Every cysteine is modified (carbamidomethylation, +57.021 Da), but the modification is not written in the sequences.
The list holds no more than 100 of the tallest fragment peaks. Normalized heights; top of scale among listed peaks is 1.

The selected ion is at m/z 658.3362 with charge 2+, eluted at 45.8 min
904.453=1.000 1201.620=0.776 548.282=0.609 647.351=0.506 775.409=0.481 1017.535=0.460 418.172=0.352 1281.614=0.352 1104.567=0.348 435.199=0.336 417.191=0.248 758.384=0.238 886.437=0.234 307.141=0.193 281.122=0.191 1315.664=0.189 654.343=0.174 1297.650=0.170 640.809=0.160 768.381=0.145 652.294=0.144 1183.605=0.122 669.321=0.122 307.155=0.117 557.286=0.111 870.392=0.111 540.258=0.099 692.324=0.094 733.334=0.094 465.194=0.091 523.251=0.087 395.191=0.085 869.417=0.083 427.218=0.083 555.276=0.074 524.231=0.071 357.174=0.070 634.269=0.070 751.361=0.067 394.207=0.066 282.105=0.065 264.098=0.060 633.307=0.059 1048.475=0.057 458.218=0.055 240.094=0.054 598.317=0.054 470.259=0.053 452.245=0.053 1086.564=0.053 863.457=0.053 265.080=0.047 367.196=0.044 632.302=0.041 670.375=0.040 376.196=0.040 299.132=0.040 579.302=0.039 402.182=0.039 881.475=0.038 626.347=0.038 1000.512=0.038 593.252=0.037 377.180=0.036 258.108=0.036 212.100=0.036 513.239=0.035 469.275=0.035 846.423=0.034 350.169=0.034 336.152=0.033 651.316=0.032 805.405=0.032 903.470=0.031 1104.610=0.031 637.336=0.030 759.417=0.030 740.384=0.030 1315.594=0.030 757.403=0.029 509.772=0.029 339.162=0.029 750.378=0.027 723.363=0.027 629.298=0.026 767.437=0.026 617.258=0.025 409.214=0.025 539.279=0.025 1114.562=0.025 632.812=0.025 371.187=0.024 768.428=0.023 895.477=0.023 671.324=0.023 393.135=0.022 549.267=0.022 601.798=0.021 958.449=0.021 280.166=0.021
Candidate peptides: {"NPSIEQVIQCK": 0.99}
Mods: only the fixed ones | Chemical formula: C55H94N16O19S | Precursor error: -1.8 ppm | Explained intensity: 71% | Bonds covered: 9 of 10 | Protein match: Cystatin (P35481) | Measured neutral mass: 1314.658 Da | Order taken from the database: C10-K11
Fragment ions:
ion	m/z
b2	212.100
int EQ	258.108
b3-H2O	281.122
b3-NH3	282.105
b3	299.132
y2	307.141
int EQV-H2O	339.162
int EQV	357.174
b4-H2O	394.207
b4-NH3	395.191
y3-H2O	417.191
y3-NH3	418.172
int PSIE	427.218
y3	435.199
int QVIQ	469.275
int IEQV	470.259
b5-H2O	523.251
b5-NH3	524.231
y4	548.282
int PSIEQ	555.276
y5	647.351
b6-NH3	652.294
int PSIEQV	654.343
b6	669.321
b7-H2O	750.378
b7-NH3	751.361
y6-NH3	758.384
b7	768.381
y6	775.409
b8-H2O	863.457
b8	881.475
y7-H2O	886.437
y7	904.453
y8-NH3	1000.512
y8	1017.535
y9-H2O	1086.564
y9	1104.567
y10-H2O	1183.605
y10	1201.620
prec	1315.664

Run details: Whole fluids stacked on NuPAGE gel and in-gel trypsin digested; HPLC fractions digested in solution. nanoLC on Aurora C18 column with 120 min (fluids) or 40 min (fractions) gradient, timsTOF Pro PASEF DDA. Peptides were produced with trypsin as the protease. For these measurements the instrument was timsTOF Pro.